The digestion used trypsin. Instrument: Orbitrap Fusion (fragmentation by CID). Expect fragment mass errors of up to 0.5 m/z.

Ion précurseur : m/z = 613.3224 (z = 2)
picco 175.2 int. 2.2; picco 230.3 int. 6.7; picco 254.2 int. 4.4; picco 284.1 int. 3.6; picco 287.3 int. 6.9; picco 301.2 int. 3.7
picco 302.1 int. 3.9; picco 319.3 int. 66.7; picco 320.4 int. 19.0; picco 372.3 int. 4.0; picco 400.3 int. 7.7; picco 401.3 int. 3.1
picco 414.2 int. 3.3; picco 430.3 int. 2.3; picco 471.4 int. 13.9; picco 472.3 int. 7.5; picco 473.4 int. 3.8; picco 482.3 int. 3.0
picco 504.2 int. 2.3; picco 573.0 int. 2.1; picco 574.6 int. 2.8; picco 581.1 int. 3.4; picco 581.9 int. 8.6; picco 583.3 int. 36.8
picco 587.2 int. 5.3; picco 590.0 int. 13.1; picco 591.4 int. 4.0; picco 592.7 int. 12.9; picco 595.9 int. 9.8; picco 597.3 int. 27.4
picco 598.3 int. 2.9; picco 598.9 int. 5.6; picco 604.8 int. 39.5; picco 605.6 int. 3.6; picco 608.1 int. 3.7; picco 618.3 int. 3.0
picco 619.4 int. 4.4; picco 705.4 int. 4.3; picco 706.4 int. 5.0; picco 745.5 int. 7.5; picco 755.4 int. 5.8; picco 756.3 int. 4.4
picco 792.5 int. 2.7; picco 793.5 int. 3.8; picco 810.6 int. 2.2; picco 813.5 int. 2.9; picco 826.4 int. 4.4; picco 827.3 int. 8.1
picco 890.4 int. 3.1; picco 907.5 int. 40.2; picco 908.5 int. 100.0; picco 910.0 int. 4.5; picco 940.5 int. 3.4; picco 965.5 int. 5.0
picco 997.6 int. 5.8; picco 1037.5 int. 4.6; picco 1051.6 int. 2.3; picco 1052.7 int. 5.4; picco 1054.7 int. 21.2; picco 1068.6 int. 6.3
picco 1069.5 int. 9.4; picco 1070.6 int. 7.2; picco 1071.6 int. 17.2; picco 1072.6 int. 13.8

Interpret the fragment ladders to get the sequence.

For the precursor at m/z 613.3224 in charge state 2+, the neutral mass is 1224.630 Da.

y series read C-terminus first; origin at water plus a proton (19.018):
y1 175.2: +156.2 = R
y3 319.3: +144.1 = maybe G + S; order not shown
y? 755.4: +436.1 = residues left unassigned
y? 826.4: +71.0 = A
Step from the last y ion to MH+: 399.2 = maybe A + V, or G + L/I, after taking off the terminal +229.16; order not shown

b series read N-terminus first; origin at a proton (1.007):
b1 287.3: +286.3 = G with the terminal +229.16
b2 400.3: +113.0 = L/I
b3 471.4: +71.1 = A
b5 705.4: +234.0 = maybe A + Y, or F + S, or H + P, or M(+15.99) + S; order not shown
b6 792.5: +87.1 = S
b7 907.5: +115.0 = D
b9 1051.6: +144.1 = maybe G + S; order not shown
Last b ion to MH+ minus water: 156.0 = R

Result: [TMT6plex]-GLA<gap 234.0>SD<gap 144.1>R, incomplete where a mass is shown. Any L could be I.

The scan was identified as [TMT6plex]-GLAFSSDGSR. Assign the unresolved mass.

- FS: calculated 234.100, observed 234.0
- GS: calculated 144.053, observed 144.1
Whole peptide: calculated 1224.630 Da, measured 1224.630.

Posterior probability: 0.99
Fragment annotation: [(175.2, "y1"), (287.3, "b1"), (301.2, "y3-H2O"), (302.1, "y3-NH3"), (319.3, "y3"), (372.3, "a2"), (400.3, "b2"), (471.4, "b3"), (504.2, "y5-NH3"), (591.4, "y6-NH3"), (604.8, "precursor-H2O(2+)"), (705.4, "b5"), (755.4, "y7"), (792.5, "b6"), (826.4, "y8"), (907.5, "b7"), (1051.6, "b9")]